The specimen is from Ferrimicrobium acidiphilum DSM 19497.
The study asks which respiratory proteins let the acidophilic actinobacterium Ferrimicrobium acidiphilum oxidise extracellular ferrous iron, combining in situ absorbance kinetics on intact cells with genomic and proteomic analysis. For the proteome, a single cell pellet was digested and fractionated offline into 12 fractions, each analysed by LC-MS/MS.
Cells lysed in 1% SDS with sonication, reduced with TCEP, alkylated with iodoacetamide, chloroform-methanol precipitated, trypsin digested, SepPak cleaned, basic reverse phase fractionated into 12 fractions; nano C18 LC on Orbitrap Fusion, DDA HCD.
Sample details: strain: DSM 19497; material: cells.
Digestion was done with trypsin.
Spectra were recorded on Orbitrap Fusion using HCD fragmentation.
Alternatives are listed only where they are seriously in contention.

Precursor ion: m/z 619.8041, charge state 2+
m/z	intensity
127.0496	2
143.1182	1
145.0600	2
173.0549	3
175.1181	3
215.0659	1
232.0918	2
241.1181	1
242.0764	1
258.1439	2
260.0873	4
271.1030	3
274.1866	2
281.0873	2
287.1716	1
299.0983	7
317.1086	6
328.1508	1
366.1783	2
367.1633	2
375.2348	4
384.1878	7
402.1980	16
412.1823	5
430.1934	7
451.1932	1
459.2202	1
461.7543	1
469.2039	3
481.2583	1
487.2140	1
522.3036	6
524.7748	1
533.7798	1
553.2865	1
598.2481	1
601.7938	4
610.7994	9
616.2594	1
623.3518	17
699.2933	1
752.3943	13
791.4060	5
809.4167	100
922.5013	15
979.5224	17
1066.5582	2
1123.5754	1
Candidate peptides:
#1 N(deam)GSGLGETFTVR	99%
PTMs: deamidation on N1 | Elemental formula: C52H83N15O20 | Calculated mass: 1237.5939 Da | Taxon: Ferrimicrobium acidiphilum | Order not fixed by the main ion series: none
Identified fragments: 145.06 [a2], 173.05 [b2], 175.12 [y1], 232.09 [a3], 242.08 [b3-H2O], 258.14 [int(SGL)], 260.09 [b3], 274.19 [y2], 299.10 [b4-H2O], 317.11 [b4], 375.23 [y3], 402.20 [a5], 412.18 [b5-H2O], 430.19 [b5], 459.22 [a6], 461.75 [y8 2+], 469.20 [b6-H2O], 481.26 [y9-H2O 2+], 487.21 [b6], 522.30 [y4], 524.77 [y10-H2O 2+], 533.78 [y10 2+], 553.29 [y11-H2O 2+], 598.25 [b7-H2O], 610.80 [precursor-H2O 2+], 616.26 [b7], 623.35 [y5], 699.29 [b8-H2O], 752.39 [y6], 791.41 [y7-H2O], 809.42 [y7], 922.50 [y8], 979.52 [y9], 1066.56 [y10], 1123.58 [y11]